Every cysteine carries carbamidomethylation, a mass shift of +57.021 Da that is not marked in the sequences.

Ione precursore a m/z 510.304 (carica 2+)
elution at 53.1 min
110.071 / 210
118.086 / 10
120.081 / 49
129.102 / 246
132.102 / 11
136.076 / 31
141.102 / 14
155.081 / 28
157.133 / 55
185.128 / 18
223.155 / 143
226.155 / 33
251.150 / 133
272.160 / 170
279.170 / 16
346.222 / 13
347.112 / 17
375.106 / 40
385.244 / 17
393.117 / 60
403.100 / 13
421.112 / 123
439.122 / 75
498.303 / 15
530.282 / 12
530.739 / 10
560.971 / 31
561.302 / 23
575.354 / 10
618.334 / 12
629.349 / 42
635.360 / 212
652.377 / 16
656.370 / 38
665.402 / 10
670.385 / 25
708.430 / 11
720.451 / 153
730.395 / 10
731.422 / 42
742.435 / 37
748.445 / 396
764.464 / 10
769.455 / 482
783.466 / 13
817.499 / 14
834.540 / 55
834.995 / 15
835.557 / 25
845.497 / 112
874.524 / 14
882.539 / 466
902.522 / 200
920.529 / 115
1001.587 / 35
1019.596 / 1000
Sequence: HLLRDLPGV
Confidence in the match: 0.99
Residues the ladder does not order: R4-D5
Peak labels:
118.086: y1
272.160: y3
385.244: y4
656.370: y6
769.455: y7
882.539: y8
251.150: b2
635.360: b5
748.445: b6
845.497: b7
902.522: b8
346.222: b3-H2O
618.334: b5-NH3
731.422: b6-NH3
223.155: a2
720.451: a6
817.499: a7
874.524: a8
1019.596: parent
155.081: int. PG
498.303: int. LLRD
110.071: imm(H)

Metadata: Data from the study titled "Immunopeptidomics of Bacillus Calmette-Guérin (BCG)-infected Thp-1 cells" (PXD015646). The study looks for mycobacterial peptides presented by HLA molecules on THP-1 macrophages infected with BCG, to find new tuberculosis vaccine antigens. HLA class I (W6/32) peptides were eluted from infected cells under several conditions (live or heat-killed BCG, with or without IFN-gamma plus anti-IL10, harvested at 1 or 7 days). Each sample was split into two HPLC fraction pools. The sample: organism: Homo sapiens infected with Mycobacterium bovis BCG; strain: THP-1; material: macrophage-like cells (PMA-differentiated); treatment: infection with BCG-GFP; extract: HLA class I-bound peptides (W6/32 immunoprecipitation); fraction: pooled even HPLC fractions. Note that the peptides were measured with no protease digestion. Instrument for these spectra: Orbitrap Fusion Lumos.